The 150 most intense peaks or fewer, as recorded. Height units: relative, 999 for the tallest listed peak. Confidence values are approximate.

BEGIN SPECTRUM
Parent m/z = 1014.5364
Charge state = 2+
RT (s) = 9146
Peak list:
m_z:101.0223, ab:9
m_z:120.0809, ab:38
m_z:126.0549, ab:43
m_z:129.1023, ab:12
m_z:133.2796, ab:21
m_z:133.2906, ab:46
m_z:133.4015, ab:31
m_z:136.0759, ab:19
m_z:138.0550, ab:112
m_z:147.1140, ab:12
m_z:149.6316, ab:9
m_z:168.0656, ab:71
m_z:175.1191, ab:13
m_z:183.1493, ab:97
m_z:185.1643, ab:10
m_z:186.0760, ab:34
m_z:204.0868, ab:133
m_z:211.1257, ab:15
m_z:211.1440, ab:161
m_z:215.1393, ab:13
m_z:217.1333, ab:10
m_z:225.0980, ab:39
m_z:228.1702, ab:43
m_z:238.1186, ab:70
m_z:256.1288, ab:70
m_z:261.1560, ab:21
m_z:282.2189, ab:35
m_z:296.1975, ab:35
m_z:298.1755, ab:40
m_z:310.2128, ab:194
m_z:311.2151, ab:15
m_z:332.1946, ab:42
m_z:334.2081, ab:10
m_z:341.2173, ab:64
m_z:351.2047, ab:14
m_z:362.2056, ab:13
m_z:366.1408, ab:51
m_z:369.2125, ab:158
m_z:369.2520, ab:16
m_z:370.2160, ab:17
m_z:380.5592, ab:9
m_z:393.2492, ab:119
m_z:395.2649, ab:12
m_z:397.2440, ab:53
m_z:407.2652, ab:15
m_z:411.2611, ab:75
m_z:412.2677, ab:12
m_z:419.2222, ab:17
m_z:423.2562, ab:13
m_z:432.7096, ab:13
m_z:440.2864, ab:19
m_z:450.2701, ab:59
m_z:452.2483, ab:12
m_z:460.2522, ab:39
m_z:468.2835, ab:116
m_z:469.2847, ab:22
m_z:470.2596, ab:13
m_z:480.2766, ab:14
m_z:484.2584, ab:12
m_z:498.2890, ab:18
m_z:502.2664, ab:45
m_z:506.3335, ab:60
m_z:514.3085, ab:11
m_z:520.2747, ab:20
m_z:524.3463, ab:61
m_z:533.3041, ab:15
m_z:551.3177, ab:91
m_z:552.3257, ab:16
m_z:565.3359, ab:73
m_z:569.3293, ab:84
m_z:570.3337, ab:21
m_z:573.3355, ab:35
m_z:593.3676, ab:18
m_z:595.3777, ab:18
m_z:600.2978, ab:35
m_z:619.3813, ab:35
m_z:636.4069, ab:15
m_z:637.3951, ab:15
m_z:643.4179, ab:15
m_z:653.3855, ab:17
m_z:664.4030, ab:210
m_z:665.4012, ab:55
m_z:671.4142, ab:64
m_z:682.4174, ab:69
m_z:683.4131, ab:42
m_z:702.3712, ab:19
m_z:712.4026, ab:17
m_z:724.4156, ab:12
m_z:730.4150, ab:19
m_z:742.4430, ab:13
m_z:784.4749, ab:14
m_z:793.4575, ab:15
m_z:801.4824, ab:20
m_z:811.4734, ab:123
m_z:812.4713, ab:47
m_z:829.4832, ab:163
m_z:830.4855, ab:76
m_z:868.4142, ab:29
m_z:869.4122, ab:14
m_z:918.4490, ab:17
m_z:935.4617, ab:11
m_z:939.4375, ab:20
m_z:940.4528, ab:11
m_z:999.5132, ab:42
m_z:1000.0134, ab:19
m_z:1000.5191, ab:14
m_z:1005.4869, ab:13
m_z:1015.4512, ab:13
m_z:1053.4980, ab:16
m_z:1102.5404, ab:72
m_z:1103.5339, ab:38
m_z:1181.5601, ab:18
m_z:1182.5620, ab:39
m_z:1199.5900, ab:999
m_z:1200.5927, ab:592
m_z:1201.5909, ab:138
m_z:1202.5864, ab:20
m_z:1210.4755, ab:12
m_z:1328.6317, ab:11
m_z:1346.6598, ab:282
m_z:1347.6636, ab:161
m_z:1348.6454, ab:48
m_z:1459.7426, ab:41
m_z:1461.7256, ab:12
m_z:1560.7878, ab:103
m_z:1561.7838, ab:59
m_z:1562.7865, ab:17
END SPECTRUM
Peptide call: ASPLVTLFPPSSEELQANK (confidence 99%)
Elemental formula: C91H146N22O30
Precursor error: +0.4 ppm
Bonds covered: 15 of 18
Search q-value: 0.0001
Measured neutral mass: 2027.058 Da
Order not shown by the fragments: A1-P3, S12-E13
Assigned peaks:
- immonium F, 120.0809
- y(1)-H2O, 129.1023
- y(1), 147.1140
- internal PL-CO, 183.1493
- internal PL, 211.1440
- internal TL, 215.1393
- b(3)-H2O, 238.1186
- b(3), 256.1288
- y(2), 261.1560
- internal SPL, 298.1755
- internal PLV, 310.2128
- internal PLV isotope, 311.2151
- y(3), 332.1946
- a(4), 341.2173
- b(4)-H2O, 351.2047
- internal TLF, 362.2056
- b(4), 369.2125
- b(4) isotope, 370.2160
- internal SPLV, 397.2440
- internal PLVT, 411.2611
- internal PLVT isotope, 412.2677
- a(5), 440.2864
- b(5)-H2O, 450.2701
- y(4), 460.2522
- b(5), 468.2835
- b(5) isotope, 469.2847
- internal PLVTL, 524.3463
- b(6)-H2O, 551.3177
- b(6)-H2O isotope, 552.3257
- b(6), 569.3293
- b(6) isotope, 570.3337
- y(5), 573.3355
- y(11)(2+), 600.2978
- b(7)-H2O, 664.4030
- b(7)-H2O isotope, 665.4012
- internal PLVTLF, 671.4142
- b(7), 682.4174
- y(6), 702.3712
- a(8), 801.4824
- b(8)-H2O, 811.4734
- b(8)-H2O isotope, 812.4713
- b(8), 829.4832
- b(8) isotope, 830.4855
- y(8), 918.4490
- y(9), 1005.4869
- y(10), 1102.5404
- y(10) isotope, 1103.5339
- y(11)-NH3, 1182.5620
- y(11), 1199.5900
- y(11) isotope, 1200.5927
- y(11) 2nd isotope, 1201.5909
- y(11) 3rd isotope, 1202.5864
- y(12), 1346.6598
- y(12) isotope, 1347.6636
- y(13), 1459.7426
- y(14), 1560.7878
- y(14) isotope, 1561.7838
- y(14) 2nd isotope, 1562.7865

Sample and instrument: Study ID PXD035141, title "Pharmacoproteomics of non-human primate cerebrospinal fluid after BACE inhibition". Biological source: Macaca mulatta. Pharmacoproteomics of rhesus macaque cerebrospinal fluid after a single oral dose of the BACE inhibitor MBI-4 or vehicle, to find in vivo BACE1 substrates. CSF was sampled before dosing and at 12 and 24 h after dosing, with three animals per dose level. The sample: material: cerebrospinal fluid. The peptides result from digestion with trypsin. MS instrument: Q Exactive | fragmentation: HCD.